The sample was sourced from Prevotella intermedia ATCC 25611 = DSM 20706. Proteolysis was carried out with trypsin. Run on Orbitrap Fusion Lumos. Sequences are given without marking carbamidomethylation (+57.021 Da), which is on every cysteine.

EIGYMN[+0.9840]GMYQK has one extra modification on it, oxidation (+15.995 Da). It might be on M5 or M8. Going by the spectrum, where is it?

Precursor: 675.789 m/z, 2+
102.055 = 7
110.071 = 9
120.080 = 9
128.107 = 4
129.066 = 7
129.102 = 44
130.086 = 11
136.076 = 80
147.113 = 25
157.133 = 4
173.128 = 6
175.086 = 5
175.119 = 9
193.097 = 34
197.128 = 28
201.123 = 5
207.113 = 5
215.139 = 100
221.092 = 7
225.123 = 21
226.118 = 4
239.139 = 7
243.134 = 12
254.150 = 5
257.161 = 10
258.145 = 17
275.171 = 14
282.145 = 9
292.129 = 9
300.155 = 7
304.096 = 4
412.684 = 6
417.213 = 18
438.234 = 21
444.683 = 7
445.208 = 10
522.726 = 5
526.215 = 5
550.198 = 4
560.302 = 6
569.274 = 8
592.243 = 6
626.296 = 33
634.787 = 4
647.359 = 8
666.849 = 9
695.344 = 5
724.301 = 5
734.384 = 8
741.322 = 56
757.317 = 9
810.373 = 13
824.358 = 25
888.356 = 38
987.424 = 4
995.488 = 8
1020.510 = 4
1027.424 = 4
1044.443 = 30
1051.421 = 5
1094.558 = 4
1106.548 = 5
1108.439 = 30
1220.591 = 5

On the basis of y4 at 569.274, y5 at 626.296 and y6 at 741.322, the site that fits is M5, not M8. The peptide is EIGYM[+15.9949]N[+0.9840]GMYQK; the site is M5.

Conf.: 0.99
Matched peaks:
a1 102.055
y1-18 129.102
y1-17 130.086
Imm-Y 136.076
y1 147.113
GY-28 internal 193.097
a2 215.139
GY internal 221.092
b2-18 225.123
b2 243.134
y2-18 257.161
y2-17 258.145
y2 275.171
b3-18 282.145
YQ internal 292.129
b3 300.155
N[+0.9840]GM internal 304.096
y7-64^2 412.684
y3 438.234
y7^2 444.683
b4-18 445.208
y8^2 526.215
y4 569.274
b5-18 592.243
y5 626.296
y6-17 724.301
y6 741.322
y7-64 824.358
y7 888.356
y8-64 987.424
y9-64 1044.443
y8 1051.421
y9 1108.439